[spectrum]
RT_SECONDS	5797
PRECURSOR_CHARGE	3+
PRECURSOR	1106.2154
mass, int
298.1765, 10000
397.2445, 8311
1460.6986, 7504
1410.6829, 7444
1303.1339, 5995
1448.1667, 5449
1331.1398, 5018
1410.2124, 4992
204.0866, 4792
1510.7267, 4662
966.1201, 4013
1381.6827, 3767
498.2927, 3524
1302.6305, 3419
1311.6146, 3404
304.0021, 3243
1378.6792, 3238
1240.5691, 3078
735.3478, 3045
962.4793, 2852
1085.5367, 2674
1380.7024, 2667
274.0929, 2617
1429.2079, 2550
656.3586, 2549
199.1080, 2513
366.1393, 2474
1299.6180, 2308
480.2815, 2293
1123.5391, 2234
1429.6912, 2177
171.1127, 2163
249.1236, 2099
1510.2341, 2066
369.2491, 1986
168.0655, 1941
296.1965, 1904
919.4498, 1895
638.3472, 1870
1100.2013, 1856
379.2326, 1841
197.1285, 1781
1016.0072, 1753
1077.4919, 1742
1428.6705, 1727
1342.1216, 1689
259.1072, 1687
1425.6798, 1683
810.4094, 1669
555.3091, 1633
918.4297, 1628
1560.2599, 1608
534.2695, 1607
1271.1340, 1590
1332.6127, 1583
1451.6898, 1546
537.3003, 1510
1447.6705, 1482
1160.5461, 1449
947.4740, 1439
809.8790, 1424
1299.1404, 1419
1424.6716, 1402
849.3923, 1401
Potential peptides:
#1 TPVVTGTGPNFSLGELQGHLAYDLNPASTGM(ox)R, 99%
Modifications: oxidation on M31
Formula: C144H226N40O48S
Intensity explained: 64%
Backbone bonds with an ion: 16 of 31
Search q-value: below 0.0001
Observed mass: 3315.624 Da
Order not fixed by the main ion series: T1-P2, P9-F11, S12-Q17, G18-H19, P26-R32
Fragment assignments:
735.3478 y7+
849.3923 y8+
962.4793 y9+
1077.4919 y10+
1240.5691 y11+
1311.6146 y12+
1424.6716 y13+
809.8790 y15++
1123.5391 y21++
1302.6305 y24++
1331.1398 y25++
1381.6827 y26++
1460.6986 y28++
1510.2341 y29++
199.1080 b2+
298.1765 b3+
397.2445 b4+
498.2927 b5+
555.3091 b6+
656.3586 b7+
1299.1404 y25-CH4SO++
1451.6898 y28-H2O++
379.2326 b4-H2O+
480.2815 b5-H2O+
537.3003 b6-H2O+
638.3472 b7-H2O+
1410.2124 b28-H2O++
1410.6829 b28-NH3++
171.1127 a2+
369.2491 a4+
1100.2013 precursor-H2O+++
197.1285 int. PV
296.1965 int. PVV
1303.1339 y24++ M+1
1425.6798 y13+ M+1
1510.7267 y29++ M+1

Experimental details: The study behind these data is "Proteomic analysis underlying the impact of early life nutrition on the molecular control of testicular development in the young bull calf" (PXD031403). Material from Bos taurus was analysed. Sample details: material: testes parenchyma. Enzyme used for proteolysis: trypsin. The spectra come from Q Exactive, and fragmentation was by HCD.